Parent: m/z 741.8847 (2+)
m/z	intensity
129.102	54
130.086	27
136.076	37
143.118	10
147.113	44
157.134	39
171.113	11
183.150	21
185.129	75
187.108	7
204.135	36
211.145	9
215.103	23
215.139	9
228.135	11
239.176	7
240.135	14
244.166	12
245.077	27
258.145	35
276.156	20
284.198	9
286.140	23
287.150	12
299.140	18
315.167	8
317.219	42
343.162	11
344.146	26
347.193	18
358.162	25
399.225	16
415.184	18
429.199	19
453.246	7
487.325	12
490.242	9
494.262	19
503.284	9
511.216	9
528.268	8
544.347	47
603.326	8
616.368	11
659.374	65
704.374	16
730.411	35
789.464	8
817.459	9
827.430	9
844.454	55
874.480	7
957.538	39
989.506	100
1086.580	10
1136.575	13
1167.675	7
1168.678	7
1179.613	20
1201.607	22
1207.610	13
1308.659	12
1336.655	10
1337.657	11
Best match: FRGELTLGDFAEK (secure)
Modifications: none
Molecular formula: C67H103N17O21
Precursor mass error: +2.3 ppm
Intensity explained: 35%
Source protein: Translation initiation factor IF-2 (infB, Q8R5Z1)
Protein positions: 157-169
Taxon: Fusobacterium nucleatum
Stretches of unproven order: F1-E4
Fragment ions: [(147.113, "y1"), (276.156, "y2"), (347.193, "y3"), (494.262, "y4"), (490.242, "b4"), (603.326, "b5"), (704.374, "b6"), (817.459, "b7"), (874.480, "b8"), (989.506, "b9"), (1136.575, "b10"), (1207.610, "b11"), (1336.655, "b12"), (129.102, "y1-18"), (130.086, "y1-17"), (258.145, "y2-18"), (287.150, "b2-17"), (789.464, "a7"), (1179.613, "a11"), (1308.659, "a12"), (286.140, "internal-LGD"), (1337.657, "b12 M+1")]
Likely also present: SDLPINQVIATSPK (2+), giving y2 244.166, y5 503.284, y6 616.368, y9 957.538, y11 1167.675

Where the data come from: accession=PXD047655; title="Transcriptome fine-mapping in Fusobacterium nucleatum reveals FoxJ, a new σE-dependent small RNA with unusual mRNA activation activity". Sample source (organism): Fusobacterium nucleatum subsp. nucleatum ATCC 23726. Recorded for this sample: strain: ATCC 23726; material: cells; genome: NZ_CP028109.1. Digestion of the proteins employed trypsin. Instrument: Orbitrap Fusion (fragmentation by HCD).